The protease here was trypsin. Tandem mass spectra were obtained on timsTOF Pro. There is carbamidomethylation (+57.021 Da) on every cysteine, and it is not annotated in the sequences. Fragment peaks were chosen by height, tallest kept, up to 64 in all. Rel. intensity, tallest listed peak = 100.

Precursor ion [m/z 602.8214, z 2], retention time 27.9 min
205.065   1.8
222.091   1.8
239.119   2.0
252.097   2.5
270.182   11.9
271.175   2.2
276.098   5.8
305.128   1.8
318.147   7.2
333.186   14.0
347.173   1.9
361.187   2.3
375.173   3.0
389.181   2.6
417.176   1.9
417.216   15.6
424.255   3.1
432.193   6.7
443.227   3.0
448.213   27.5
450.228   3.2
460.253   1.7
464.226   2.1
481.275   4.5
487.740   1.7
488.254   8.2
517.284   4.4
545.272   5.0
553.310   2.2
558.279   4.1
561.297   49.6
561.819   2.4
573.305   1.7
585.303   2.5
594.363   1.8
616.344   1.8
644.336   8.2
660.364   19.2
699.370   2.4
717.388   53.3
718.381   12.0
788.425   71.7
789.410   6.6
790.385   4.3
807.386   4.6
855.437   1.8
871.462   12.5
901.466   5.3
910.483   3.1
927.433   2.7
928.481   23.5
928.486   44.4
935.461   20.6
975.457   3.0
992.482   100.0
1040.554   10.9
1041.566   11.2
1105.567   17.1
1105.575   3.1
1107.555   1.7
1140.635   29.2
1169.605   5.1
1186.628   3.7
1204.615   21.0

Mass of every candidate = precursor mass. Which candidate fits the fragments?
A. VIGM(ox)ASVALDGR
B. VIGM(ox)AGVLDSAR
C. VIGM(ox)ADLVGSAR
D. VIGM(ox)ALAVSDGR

Best fit: B
Ion types: b and y; matched: 10 for A, 14 for B, 9 for C and 9 for D.

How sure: firm, 99%
Ion assignments: 205.065 (int(GM(ox))), 270.182 (b3), 276.098 (int(GM(ox)A)), 318.147 (int(IGM(ox))), 333.186 (y3), 389.181 (int(IGM(ox)A)), 417.216 (b4), 424.255 (b5-CH4SO), 448.213 (y4), 481.275 (b6-CH4SO), 487.740 (y10-H2O++), 488.254 (b5), 545.272 (b6), 561.297 (y5), 616.344 (a7), 644.336 (b7), 660.364 (y6), 699.370 (y7-H2O), 717.388 (y7), 788.425 (y8), 871.462 (y9-CH4SO), 928.481 (y10-CH4SO), 935.461 (y9), 975.457 (y10-NH3), 992.482 (y10), 1041.566 (y11-CH4SO), 1105.567 (y11)